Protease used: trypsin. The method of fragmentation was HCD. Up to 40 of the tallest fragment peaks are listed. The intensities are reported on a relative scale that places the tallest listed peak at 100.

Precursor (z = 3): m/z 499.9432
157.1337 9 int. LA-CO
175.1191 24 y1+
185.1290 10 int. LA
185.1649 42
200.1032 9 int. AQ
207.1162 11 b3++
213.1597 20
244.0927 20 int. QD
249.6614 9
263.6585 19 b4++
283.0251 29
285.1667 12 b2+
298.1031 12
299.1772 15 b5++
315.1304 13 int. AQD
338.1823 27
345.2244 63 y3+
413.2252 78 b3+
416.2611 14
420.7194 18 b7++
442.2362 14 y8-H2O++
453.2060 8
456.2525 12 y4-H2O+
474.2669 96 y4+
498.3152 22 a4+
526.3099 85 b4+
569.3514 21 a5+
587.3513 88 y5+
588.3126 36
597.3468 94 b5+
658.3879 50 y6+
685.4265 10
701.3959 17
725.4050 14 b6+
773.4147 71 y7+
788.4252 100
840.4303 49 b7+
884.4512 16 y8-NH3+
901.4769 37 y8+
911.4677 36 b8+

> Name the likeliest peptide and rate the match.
{"RQQLAQDALEGLR": 0.99}

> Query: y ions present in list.
y1, y3, y4, y5, y6, y7 and y8.

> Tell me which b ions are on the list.
b2, b3, b4, b5, b6, b7 and b8.